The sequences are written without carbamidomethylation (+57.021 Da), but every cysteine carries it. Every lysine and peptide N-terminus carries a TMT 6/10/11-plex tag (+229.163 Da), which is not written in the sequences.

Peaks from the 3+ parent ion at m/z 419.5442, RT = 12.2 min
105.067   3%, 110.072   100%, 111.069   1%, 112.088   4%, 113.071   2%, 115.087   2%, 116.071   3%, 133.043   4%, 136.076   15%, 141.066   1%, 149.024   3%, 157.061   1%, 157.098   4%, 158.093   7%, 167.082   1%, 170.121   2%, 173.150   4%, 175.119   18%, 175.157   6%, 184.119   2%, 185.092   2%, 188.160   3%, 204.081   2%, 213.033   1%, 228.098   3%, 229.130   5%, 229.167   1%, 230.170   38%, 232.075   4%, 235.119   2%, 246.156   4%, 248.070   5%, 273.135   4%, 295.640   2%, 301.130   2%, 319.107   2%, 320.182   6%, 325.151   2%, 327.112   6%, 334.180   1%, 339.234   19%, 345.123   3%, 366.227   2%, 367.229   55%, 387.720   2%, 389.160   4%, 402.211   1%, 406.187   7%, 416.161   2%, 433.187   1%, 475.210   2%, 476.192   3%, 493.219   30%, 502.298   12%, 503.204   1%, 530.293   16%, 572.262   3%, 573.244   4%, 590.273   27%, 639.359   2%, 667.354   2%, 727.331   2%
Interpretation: HYHPSCAR, near certain
Explained intensity: 89% | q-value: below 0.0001 | Observed mass: 1255.611 Da
Peak annotations: [(110.072, "Imm-H"), (367.229, "b1"), (230.170, "tag ion"), (493.219, "y4"), (590.273, "y5"), (339.234, "a1"), (175.119, "y1"), (530.293, "b2"), (136.076, "Imm-Y"), (502.298, "a2"), (158.093, "y1-NH3"), (406.187, "y3"), (327.112, "internal-PSC-H2O"), (248.070, "internal-SC"), (229.130, "y2-NH3"), (573.244, "y5-NH3"), (133.043, "Imm-C(cam)"), (389.160, "y3-NH3"), (157.098, "internal-PS-CO"), (273.135, "internal-YH-CO"), (246.156, "y2"), (112.088, "Imm-R-NH3"), (232.075, "internal-CA"), (476.192, "y4-NH3"), (345.123, "internal-PSC"), (572.262, "y5-H2O"), (639.359, "a3"), (235.119, "internal-HP"), (204.081, "internal-CA-CO"), (185.092, "internal-PS"), (295.640, "y5++"), (667.354, "b3"), (184.119, "b1++"), (301.130, "internal-YH"), (727.331, "y6"), (416.161, "internal-PSCA"), (475.210, "y4-H2O"), (319.107, "internal-SCA"), (167.082, "internal-PS-H2O"), (334.180, "b3++")]

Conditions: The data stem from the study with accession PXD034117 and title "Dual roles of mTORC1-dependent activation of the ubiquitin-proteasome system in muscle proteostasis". The sample originates from Mus musculus. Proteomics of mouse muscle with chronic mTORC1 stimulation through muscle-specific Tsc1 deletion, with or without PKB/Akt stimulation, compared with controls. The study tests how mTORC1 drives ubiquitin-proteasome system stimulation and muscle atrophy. Experimental condition: material: skeletal muscle. Proteolytic enzyme: trypsin. Instrument used: Q Exactive HF.